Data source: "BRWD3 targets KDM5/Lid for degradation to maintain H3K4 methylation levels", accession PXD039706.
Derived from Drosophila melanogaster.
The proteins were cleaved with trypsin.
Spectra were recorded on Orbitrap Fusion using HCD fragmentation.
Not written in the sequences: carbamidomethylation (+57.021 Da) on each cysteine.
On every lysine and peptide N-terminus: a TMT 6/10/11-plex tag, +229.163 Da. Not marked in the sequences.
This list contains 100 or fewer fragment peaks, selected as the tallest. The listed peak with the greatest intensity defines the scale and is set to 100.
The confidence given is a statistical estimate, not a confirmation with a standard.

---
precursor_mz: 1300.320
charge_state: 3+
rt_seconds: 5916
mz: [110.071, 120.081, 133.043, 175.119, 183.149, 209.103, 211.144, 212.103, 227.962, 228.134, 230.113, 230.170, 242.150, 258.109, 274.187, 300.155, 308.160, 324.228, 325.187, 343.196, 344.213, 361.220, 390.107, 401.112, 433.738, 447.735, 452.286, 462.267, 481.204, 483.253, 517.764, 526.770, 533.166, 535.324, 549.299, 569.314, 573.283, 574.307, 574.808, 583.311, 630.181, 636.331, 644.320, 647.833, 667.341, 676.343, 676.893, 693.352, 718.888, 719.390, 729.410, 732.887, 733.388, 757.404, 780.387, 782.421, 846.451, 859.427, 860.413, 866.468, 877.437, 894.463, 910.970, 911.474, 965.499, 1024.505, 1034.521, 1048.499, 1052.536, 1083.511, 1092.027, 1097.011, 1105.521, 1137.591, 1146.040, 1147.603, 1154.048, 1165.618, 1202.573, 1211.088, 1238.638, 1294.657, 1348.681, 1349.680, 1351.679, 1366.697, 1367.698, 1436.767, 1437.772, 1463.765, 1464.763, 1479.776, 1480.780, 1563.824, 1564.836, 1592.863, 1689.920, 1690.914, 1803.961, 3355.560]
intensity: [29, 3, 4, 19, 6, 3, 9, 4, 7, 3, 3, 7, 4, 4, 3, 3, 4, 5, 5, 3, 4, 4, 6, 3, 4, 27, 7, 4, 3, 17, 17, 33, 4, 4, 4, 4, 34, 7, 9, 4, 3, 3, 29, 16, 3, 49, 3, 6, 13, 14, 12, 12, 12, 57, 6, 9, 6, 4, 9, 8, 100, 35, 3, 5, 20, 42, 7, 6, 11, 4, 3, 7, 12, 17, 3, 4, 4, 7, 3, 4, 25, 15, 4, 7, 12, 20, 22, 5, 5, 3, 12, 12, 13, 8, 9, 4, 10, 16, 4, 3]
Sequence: NNDALHASLEGLVQECDNPLLQTLFPSGSSTSVR - secure
Theoretical neutral mass: 3897.9370 Da
Intensity explained: 92%
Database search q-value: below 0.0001
Neutral mass: 3897.938 Da
Stretches of unproven order: N2-D3, C16-D17
Peaks accounted for: imm H at 110.07, imm F at 120.08, imm C(cam) at 133.04, y1 at 175.12, int PL-CO at 183.15, int HA at 209.10, int PL at 211.14, int NP at 212.10, int VQ at 228.13, int QT at 230.11, whole tag at 230.17, int LQ at 242.15, int QE at 258.11, y2 at 274.19, int DAL at 300.16, int PLL at 324.23, int NPL at 325.19, int LQT at 343.20, b1 at 344.21, y3 at 361.22, int CDN at 390.11, b6^2+ at 447.74, int PLLQ at 452.29, y4 at 462.27, b7^2+ at 483.25, b8-H2O^2+ at 517.76, b8^2+ at 526.77, int QECD at 533.17, y5 at 549.30, b3 at 573.28, b9-H2O^2+ at 574.31, b9-H2O^2+ M+1 at 574.81, b9^2+ at 583.31, y6 at 636.33, b4 at 644.32, b10^2+ at 647.83, b11-H2O^2+ at 667.34, b11^2+ at 676.34, y7 at 693.35, a5 at 729.41, b12^2+ at 732.89, b12^2+ M+1 at 733.39, b5 at 757.40, y8 at 780.39, b13^2+ at 782.42, b14^2+ at 846.45, y9-H2O at 859.43, y9-NH3 at 860.41, a6 at 866.47, y9 at 877.44, b6 at 894.46, b15^2+ at 910.97, b15^2+ M+1 at 911.47, b7 at 965.50, y10 at 1024.51, b8-H2O at 1034.52, b17^2+ at 1048.50, b8 at 1052.54, b18-NH3^2+ at 1097.01, b18^2+ at 1105.52, y11 at 1137.59, b9-H2O at 1147.60, b19^2+ at 1154.05, b9 at 1165.62, y12 at 1238.64, b10 at 1294.66, y13-H2O at 1348.68, y13-NH3 at 1349.68, b11 at 1351.68, y13 at 1366.70, y13 M+1 at 1367.70, a12 at 1436.77, a12 M+1 at 1437.77, b12 at 1464.76, y14 at 1479.78, y14 M+1 at 1480.78, b13 at 1563.82, b13 M+1 at 1564.84, y15 at 1592.86, y16 at 1689.92, y16 M+1 at 1690.91, y17 at 1803.96